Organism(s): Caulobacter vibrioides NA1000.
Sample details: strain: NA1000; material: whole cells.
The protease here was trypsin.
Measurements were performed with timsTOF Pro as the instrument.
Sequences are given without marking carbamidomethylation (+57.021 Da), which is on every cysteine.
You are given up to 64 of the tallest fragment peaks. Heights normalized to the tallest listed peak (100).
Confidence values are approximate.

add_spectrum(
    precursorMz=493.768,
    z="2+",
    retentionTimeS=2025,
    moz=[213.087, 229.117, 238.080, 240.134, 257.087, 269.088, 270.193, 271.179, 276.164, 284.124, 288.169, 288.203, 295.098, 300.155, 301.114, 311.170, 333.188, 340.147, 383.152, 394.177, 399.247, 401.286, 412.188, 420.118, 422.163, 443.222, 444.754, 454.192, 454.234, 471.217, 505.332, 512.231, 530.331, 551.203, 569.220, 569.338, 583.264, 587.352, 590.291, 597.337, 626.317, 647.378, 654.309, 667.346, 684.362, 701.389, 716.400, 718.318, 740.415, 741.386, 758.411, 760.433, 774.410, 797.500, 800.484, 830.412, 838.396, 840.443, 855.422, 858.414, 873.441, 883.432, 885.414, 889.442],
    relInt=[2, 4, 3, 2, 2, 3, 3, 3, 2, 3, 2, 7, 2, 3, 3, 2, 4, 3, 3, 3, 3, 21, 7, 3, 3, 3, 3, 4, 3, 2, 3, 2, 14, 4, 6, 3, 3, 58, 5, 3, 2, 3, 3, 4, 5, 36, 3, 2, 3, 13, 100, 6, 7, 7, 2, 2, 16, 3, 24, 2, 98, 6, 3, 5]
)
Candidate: LDGNGELIR (very high)
PTMs: none | Formula: C41H71N13O15 | Calculated mass: 985.5193 Da | Share of listed intensity explained: 71% | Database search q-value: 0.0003 | Source protein: Acetylglutamate kinase (argB, B8GYF5) | Neutral mass: 985.521 Da | Termini: one end was not made by the enzyme | Stretches of unproven order: I8-R9
Ions assigned:
  288.203 y2
  401.286 y3
  530.331 y4
  587.352 y5
  701.389 y6
  758.411 y7
  873.441 y8
  229.117 b2
  270.193 y2-18
  271.179 y2-17
  569.338 y5-18
  684.362 y6-17
  740.415 y7-18
  741.386 y7-17
  855.422 y8-18
  383.152 b4-17
  569.220 b6-17
  300.155 int. GEL
  301.114 int. NGE